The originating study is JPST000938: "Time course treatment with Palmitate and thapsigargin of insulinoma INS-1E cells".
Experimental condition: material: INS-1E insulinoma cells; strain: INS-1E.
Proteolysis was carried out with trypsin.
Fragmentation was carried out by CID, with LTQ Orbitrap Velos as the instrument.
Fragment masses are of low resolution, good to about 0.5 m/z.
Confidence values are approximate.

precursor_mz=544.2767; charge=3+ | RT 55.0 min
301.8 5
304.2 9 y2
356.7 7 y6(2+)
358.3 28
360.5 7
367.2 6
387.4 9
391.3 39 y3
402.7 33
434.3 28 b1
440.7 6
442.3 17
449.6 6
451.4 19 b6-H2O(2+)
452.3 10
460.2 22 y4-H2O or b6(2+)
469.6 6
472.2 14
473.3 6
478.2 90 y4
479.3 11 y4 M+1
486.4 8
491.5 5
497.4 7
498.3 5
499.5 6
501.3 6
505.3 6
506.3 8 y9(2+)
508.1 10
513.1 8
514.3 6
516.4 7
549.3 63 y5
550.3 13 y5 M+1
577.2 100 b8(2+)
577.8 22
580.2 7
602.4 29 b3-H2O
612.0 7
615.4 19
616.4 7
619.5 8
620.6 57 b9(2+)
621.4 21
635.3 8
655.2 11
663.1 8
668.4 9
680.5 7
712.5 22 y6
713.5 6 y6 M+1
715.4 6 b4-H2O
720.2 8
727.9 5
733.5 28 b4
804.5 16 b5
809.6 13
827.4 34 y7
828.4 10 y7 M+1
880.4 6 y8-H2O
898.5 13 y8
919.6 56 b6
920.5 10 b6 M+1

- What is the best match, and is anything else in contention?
  [iTRAQ8plex]-EVSLADYASSER
Estimated confidence: secure
Also possible: -

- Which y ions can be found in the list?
  y2, y3, y4, y5, y6, y7, y8 and y9.

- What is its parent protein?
  85/88 kDa calcium-independent phospholipase A2 (Pla2g6, P97570, Rattus norvegicus), residues 26 to 37.

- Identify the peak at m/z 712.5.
  The peak at m/z 712.5 comes from y6, that is, the last 6 residues (YASSER), charge 1+.